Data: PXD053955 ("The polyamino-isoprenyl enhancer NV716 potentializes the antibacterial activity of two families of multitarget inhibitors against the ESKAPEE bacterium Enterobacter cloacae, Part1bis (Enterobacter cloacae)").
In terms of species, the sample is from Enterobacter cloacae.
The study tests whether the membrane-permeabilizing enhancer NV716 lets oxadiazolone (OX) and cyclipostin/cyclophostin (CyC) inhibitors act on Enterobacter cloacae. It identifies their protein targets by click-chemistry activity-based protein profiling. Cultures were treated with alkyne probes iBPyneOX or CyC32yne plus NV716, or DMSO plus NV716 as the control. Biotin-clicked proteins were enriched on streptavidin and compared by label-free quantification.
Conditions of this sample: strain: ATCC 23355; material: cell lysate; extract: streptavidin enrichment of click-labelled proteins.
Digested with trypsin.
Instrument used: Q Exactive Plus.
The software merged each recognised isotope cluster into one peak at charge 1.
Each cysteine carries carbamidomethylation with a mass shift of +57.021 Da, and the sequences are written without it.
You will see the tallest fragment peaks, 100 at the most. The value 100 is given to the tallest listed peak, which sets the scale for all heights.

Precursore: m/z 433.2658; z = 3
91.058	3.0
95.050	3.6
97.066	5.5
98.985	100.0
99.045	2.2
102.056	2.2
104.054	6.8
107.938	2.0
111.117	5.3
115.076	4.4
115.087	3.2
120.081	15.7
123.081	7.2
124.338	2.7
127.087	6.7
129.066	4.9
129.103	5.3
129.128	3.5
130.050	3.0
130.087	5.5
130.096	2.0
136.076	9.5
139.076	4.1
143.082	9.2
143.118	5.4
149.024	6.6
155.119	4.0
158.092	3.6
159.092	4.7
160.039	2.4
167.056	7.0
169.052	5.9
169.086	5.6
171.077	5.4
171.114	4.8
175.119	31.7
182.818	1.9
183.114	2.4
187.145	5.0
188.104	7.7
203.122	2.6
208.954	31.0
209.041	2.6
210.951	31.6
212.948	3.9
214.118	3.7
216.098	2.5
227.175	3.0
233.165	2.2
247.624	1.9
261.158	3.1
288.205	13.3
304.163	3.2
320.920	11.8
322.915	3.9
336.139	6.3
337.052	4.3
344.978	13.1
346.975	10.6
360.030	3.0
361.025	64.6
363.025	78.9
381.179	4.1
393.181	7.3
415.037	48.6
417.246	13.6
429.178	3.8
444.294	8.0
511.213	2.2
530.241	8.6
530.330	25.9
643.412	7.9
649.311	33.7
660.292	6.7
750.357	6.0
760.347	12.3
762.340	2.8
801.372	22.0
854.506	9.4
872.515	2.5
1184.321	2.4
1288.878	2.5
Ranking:
1) VAAALGATLLLER 0.90
PTMs: none; Elemental formula: C58H104N16O17; Theoretical neutral mass: 1296.7765 Da; Precursor error: -0.7 ppm; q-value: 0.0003; Protein: 5'-methylthioadenosine/S-adenosylhomocysteine nucleosidase (mtnN, A0AB37VM59); Residues: 53-65
Peak labels: 102.056 immonium E | 143.118 a2 | 158.092 y1-NH3 | 171.114 b2 | 175.119 y1 | 304.163 y2 | 417.246 y3 | 530.330 y4 | 643.412 y5 | 854.506 y8-H2O | 872.515 y8